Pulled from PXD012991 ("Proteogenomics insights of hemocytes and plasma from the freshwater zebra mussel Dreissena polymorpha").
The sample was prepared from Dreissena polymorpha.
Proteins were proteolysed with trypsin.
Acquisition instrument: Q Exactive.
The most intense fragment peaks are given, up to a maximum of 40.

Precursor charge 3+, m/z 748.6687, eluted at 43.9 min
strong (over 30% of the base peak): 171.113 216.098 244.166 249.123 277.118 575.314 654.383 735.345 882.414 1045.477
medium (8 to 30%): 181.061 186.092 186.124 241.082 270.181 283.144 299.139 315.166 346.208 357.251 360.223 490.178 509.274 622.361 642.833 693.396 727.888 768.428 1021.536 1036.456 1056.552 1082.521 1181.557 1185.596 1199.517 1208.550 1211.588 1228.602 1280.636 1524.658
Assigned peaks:
* 360.22 = y3
* 575.31 = y5
* 735.35 = y6
* 882.41 = y7
* 1045.48 = y8
* 1208.55 = y9
* 277.12 = b2
* 1036.46 = b9
* 1199.52 = b10
* 249.12 = a2
* 186.12 = internal GK
* 216.10 = internal SQ
* 315.17 = internal EGK
Match: FEEEGKSTQYYFC[+57.0215]SQNVK
Probability: 90%
PTMs: carbamidomethylation on C13 | Molecular formula: C99H142N24O34S | Mass error: +0.1 ppm | Backbone bonds with an ion: 7 of 17 | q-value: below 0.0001 | Protein: SAM-dependent MTase RsmB/NOP-type domain-containing protein (DPMN_169396, A0A9D4IC68) | Protein positions: 552-569 | Protein's organism: Dreissena polymorpha | Residues whose order the peaks leave open: F1-E2, E3-Q9, S14-Q15, N16-K18